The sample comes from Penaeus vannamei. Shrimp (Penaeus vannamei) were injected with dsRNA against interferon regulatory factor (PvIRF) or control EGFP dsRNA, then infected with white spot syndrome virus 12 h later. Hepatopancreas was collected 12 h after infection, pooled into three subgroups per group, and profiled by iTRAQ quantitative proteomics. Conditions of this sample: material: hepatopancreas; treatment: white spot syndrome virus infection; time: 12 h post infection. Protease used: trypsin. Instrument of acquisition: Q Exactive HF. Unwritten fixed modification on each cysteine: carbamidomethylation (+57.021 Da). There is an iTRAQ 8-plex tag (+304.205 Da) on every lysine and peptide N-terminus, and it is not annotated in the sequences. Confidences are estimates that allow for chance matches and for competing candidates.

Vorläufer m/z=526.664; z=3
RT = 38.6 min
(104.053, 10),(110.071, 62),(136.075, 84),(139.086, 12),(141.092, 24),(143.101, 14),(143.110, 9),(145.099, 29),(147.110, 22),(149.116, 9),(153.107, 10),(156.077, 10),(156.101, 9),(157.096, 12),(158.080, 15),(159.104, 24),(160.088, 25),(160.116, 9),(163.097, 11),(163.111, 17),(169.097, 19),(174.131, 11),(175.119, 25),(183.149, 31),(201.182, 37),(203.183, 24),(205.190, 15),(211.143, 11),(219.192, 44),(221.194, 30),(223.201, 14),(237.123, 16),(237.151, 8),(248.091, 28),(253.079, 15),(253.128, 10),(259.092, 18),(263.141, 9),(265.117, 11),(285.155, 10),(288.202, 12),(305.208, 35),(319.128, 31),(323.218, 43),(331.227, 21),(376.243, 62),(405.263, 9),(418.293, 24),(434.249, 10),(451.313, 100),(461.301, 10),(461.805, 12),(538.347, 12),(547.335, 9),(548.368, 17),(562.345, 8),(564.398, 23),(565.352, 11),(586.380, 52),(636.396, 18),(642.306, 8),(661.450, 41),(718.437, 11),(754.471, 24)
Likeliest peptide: APLPAYPIK, probability 99%
Chemical formula: C62[13C]14H124N16[15N]2O17 | Theoretical neutral mass: 1576.9802 Da | Intensity explained: 31% | Cleavages seen: 6 of 8 | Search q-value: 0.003 | Source protein: Lysosomal Pro-X carboxypeptidase (C7M84_004489, A0A3R7QSV0) | Organism: Penaeus vannamei | Order not shown by the fragments: P2-L3, P4-A5
Fragment assignments: {"451.313": "y1 +K", "564.398": "y2 +I", "661.450": "y3 +P", "331.227": "y3^2+", "376.243": "b1 +A", "586.380": "b3 +PL", "754.471": "b5 +PA", "136.075": "immonium Y", "305.208": "tag ion"}